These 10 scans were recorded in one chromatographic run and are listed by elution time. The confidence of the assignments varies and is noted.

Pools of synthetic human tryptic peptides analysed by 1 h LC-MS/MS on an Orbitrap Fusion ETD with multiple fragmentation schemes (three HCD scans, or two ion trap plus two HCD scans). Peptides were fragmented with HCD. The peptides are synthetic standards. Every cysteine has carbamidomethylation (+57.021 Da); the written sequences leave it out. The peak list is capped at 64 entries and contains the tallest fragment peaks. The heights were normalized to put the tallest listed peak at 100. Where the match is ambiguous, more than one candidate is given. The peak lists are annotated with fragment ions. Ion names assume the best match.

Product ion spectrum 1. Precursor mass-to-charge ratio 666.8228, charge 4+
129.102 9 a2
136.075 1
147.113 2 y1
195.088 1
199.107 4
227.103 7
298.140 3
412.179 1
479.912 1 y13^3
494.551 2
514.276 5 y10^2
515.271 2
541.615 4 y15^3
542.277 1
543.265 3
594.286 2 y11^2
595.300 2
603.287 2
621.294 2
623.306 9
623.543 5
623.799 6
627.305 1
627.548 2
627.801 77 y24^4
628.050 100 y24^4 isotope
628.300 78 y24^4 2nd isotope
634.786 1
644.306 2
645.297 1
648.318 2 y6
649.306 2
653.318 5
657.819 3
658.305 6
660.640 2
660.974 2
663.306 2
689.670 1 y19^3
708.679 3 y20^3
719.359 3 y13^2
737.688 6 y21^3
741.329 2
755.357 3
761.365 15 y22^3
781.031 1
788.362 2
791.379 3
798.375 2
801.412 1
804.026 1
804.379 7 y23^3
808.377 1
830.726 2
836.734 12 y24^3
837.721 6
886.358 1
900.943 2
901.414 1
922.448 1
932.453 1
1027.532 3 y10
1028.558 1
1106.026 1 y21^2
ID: GVPEASGSQNDGKHLCPPGKPSTSEK (confidence 90%)
Formula: C110H178N34O41S | Error: +0.4 ppm | Share of listed intensity explained: 75% | Backbone bonds with an ion: 12 of 25

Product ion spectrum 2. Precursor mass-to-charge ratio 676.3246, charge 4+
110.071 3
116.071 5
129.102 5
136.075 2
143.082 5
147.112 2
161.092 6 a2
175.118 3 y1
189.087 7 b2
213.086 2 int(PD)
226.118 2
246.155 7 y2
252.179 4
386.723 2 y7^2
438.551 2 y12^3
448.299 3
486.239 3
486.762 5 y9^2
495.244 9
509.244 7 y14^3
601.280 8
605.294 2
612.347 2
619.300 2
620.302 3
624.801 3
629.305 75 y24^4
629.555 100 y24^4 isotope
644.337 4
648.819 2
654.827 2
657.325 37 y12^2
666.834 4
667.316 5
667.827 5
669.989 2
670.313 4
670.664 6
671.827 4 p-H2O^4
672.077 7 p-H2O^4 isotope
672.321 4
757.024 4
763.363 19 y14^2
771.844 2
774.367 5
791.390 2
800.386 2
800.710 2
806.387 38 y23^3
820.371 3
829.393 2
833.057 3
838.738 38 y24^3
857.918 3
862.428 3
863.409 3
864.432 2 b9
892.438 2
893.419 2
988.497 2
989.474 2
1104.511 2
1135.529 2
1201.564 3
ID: STPPGRPGNPSEPDPEDAEGRLAEAR (confidence 90%)
Formula: C111H176N36O43 | Error: +0.0 ppm | Share of listed intensity explained: 70% | Backbone bonds with an ion: 9 of 25

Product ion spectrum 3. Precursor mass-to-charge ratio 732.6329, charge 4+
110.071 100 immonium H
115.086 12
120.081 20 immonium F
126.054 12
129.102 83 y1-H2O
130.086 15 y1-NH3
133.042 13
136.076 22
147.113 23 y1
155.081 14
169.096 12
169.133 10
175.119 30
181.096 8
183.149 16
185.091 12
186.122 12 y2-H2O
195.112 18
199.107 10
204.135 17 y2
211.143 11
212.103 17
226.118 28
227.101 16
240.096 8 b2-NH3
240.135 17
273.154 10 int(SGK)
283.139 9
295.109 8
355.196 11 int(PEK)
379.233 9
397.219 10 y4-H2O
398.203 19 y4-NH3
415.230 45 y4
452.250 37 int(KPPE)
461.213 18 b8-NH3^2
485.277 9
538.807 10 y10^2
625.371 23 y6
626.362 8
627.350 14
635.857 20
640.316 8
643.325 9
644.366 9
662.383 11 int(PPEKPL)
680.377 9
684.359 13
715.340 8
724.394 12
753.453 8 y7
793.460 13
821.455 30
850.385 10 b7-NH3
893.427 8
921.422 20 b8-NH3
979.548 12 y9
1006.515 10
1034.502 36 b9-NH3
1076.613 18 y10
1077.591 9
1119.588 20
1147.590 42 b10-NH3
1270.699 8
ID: QQDPQRNALLHMFSGKPPEKPLPNGK (confidence 90%)
Formula: C129H207N39O37S | Error: -7.2 ppm | Share of listed intensity explained: 54% | Backbone bonds with an ion: 7 of 25

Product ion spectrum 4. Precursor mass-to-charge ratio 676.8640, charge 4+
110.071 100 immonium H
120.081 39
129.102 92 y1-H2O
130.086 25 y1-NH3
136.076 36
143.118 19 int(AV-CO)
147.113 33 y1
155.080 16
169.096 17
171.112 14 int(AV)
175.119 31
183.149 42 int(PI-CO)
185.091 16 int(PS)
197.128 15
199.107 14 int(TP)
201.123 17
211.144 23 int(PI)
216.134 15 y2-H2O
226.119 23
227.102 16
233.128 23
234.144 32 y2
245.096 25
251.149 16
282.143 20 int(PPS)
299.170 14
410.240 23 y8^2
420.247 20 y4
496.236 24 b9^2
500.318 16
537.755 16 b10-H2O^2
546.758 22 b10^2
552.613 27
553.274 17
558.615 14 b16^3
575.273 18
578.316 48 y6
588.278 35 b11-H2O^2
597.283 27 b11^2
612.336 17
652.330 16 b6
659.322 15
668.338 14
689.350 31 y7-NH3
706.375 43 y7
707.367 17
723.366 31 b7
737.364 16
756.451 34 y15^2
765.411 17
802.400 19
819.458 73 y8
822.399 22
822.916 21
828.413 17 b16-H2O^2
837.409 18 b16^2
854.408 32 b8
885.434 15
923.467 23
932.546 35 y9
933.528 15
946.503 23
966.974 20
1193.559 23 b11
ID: PPIETNAMHTTPPSKAVILQSASVSK (confidence 98%)
Formula: C118H198N32O38S | Error: +0.1 ppm | Share of listed intensity explained: 62% | Backbone bonds with an ion: 14 of 25

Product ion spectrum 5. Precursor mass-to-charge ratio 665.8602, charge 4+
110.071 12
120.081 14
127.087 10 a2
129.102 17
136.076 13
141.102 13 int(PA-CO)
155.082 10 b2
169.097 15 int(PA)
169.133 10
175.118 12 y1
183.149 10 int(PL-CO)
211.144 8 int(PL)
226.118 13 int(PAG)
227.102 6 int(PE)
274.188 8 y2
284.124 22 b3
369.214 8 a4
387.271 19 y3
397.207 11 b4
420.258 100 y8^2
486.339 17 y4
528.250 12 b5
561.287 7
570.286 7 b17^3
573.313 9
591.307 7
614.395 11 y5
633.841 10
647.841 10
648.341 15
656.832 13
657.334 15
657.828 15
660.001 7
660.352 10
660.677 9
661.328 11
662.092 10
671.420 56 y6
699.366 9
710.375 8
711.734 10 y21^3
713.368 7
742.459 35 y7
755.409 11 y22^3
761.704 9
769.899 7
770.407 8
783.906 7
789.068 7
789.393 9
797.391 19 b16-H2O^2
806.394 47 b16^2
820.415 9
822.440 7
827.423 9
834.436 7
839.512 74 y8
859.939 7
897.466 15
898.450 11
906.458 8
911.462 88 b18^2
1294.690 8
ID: GPELMGPSESKPRGTSPLPAGQVLVR (confidence 99%)
Formula: C115H194N34O36S | Error: +0.0 ppm | Share of listed intensity explained: 64% | Backbone bonds with an ion: 14 of 25

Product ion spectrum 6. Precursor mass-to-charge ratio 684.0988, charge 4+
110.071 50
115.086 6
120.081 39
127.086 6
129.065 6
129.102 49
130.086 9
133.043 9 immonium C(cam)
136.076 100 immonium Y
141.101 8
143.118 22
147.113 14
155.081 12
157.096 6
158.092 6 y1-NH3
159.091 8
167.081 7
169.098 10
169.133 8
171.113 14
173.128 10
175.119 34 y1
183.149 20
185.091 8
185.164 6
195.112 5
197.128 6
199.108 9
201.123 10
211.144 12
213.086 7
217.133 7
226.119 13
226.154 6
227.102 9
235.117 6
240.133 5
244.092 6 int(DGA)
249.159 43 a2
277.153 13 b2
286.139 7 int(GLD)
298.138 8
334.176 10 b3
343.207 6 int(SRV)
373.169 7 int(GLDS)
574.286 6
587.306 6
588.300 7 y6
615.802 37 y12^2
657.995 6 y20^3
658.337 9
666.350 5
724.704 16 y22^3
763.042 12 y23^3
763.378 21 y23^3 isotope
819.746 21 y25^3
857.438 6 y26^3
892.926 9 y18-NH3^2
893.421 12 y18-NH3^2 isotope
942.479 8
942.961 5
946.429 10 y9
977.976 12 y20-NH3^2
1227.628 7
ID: YLGLDSIAVGGSRVDGARPCTPGSTAR (confidence 90%)
Formula: C114H189N37O39S | Error: -0.1 ppm | Share of listed intensity explained: 46% | Backbone bonds with an ion: 10 of 26

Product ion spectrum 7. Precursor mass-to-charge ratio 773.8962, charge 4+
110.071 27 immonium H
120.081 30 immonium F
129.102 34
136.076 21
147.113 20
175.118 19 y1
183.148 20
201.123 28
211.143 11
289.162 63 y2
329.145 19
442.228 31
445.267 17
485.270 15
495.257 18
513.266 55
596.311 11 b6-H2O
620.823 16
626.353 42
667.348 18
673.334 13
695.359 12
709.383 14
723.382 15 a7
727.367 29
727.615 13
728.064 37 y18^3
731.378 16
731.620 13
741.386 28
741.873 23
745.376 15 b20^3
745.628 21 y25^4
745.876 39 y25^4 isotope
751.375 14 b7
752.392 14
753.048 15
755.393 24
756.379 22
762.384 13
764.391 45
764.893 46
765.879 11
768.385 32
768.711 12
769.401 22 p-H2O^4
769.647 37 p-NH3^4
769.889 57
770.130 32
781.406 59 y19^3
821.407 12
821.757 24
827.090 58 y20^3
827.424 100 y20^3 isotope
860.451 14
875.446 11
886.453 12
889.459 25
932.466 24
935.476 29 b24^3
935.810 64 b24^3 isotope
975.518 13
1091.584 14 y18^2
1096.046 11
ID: LGQESVHCGPMFIQVSRPLPLWRDNR (confidence 60%)

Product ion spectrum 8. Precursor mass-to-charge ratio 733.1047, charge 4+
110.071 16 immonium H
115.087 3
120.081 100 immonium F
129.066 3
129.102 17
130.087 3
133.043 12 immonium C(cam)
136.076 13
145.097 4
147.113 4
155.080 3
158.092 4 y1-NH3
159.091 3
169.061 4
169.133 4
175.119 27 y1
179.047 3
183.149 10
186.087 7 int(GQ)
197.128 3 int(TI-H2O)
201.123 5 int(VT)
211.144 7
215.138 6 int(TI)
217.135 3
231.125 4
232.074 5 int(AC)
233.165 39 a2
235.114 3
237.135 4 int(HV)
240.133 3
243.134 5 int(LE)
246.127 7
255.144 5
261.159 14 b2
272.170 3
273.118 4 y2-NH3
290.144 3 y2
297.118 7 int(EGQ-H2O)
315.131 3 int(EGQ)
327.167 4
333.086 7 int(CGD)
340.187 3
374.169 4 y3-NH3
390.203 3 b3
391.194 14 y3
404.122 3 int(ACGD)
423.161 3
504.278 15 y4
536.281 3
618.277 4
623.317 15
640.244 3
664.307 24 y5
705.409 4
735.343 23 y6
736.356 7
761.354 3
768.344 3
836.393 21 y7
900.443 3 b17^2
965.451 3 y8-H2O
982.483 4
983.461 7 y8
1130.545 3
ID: FLEGQSGVTIKHVACGDFFTACLTDR (confidence 90%)
Formula: C128H197N35O40S2 | Error: -0.1 ppm | Share of listed intensity explained: 70% | Backbone bonds with an ion: 11 of 25

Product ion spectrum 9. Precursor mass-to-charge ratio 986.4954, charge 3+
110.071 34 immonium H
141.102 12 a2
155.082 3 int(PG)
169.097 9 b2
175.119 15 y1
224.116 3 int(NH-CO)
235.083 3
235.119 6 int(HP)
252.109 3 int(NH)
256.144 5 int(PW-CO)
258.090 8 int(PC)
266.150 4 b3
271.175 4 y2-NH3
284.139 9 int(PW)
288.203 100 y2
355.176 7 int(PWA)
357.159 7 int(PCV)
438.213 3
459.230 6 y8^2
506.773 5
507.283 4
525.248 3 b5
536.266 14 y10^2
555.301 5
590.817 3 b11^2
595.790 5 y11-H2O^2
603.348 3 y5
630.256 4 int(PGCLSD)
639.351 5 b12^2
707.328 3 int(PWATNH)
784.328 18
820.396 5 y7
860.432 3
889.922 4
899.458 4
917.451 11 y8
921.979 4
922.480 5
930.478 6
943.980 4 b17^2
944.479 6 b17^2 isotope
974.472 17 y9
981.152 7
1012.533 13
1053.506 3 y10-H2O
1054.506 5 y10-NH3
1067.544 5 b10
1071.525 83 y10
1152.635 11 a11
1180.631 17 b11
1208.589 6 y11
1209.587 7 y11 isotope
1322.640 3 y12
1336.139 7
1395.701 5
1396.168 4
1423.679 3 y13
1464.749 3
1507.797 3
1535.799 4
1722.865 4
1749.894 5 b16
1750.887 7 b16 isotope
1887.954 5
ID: PAPCVPRFAALPWATNHPGPGCLSDLR (confidence 99%)
Formula: C132H201N39O35S2 | Error: +1.9 ppm | Share of listed intensity explained: 80% | Backbone bonds with an ion: 16 of 26

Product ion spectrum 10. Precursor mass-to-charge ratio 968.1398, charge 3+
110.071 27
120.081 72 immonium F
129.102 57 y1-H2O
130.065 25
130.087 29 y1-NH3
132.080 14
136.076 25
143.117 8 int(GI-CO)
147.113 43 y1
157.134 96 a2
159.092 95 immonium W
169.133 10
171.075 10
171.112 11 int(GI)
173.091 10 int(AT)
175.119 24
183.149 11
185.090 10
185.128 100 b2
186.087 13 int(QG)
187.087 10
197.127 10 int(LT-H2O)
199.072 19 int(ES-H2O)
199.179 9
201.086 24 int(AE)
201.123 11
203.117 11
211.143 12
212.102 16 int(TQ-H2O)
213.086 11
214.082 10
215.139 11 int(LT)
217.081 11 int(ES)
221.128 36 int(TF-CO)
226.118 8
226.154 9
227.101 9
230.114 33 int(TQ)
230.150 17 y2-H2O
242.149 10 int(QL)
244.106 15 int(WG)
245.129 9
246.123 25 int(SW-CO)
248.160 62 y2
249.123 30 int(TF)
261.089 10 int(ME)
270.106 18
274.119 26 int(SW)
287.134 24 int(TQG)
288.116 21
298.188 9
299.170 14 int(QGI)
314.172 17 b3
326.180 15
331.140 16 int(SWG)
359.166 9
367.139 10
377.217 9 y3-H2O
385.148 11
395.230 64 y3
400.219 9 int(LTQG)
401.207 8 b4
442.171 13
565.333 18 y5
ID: LAESWGATFMESSARENQLTQGIFTK (confidence 90%)
Formula: C127H196N34O42S | Error: +0.3 ppm | Share of listed intensity explained: 74% | Backbone bonds with an ion: 7 of 25